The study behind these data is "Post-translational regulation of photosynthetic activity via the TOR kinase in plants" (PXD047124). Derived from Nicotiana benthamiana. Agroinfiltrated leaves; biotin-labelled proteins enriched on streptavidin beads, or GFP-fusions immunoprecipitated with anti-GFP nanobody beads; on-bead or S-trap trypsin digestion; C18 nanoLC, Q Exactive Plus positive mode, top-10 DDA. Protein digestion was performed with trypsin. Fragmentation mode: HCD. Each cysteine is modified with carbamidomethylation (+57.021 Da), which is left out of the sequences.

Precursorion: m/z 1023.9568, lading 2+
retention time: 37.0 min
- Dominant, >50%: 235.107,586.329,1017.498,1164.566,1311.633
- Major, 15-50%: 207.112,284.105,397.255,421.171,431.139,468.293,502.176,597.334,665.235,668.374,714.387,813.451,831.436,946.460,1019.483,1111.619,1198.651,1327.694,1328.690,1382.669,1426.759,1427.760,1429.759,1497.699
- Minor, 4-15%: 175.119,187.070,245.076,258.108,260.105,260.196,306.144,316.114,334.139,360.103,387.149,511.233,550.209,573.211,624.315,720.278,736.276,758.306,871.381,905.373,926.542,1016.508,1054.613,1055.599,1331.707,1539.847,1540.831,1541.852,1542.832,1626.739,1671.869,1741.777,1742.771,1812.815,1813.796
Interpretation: YAADEDAFFADYAEAHLK (prob. 99%)
PTMs: none; Error: -0.8 ppm; Explained intensity: 59%; Neutral mass: 2045.899 Da; Order taken from the database: Y1-A2, L17-K18
Fragment annotation: 260.20 y2; 397.26 y3; 468.29 y4; 597.33 y5; 668.37 y6; 831.44 y7; 946.46 y8; 1017.50 y9; 1164.57 y10; 1311.63 y11; 1382.67 y12; 1497.70 y13; 1626.74 y14; 1741.78 y15; 871.38 y15^2; 1812.82 y16; 235.11 b2; 306.14 b3; 421.17 b4; 550.21 b5; 665.24 b6; 736.28 b7; 207.11 a2; 187.07 internal-AD; 245.08 internal-DE; 258.11 internal-AAD; 316.11 internal-ADE; 334.14 internal-DAF; 360.10 internal-DED; 387.15 internal-AADE; 431.14 internal-ADED; 1742.77 y15 13C